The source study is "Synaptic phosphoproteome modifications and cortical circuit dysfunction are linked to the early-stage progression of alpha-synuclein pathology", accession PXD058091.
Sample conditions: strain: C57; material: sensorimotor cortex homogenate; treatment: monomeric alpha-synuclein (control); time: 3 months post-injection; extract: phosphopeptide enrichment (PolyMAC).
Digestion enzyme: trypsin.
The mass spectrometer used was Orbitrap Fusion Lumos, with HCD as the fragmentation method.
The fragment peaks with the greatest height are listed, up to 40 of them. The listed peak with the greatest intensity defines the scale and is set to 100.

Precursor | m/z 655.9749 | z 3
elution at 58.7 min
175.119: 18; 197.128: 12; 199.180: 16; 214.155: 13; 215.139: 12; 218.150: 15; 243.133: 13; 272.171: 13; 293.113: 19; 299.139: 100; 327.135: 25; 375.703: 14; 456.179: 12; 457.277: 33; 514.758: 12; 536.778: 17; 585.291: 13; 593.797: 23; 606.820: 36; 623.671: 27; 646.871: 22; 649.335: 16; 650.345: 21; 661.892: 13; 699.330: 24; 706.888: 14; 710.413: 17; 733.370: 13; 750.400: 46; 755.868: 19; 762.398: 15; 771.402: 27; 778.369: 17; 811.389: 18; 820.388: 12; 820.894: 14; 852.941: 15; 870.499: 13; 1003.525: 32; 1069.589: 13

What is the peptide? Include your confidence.
YYEILNS(ph)PEKAC(cam)SLAK
How sure: 99%

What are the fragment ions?
* 215.139 = EI-CO internal
* 218.150 = y2
* 243.133 = EI internal
* 293.113 = YE internal
* 299.139 = a2
* 327.135 = b2
* 456.179 = b3
* 536.778 = y10-H3PO4 2+
* 593.797 = y11-H3PO4 2+
* 649.335 = y6
* 650.345 = y12-H3PO4 2+
* 699.330 = y12 2+
* 706.888 = y13-H3PO4 2+
* 755.868 = y13 2+
* 771.402 = y14-H3PO4 2+
* 778.369 = b6-H2O
* 811.389 = y14-H2O 2+
* 820.388 = y14 2+
* 820.894 = y14 2+ M+1
* 852.941 = y15-H3PO4 2+
* 1003.525 = y9

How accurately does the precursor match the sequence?
Referenced to the computed m/z of 655.9724, the error is +3.8 ppm.

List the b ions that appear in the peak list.
b2 and b3.

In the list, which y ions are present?
y2, y6, y9, y12, y13 and y14.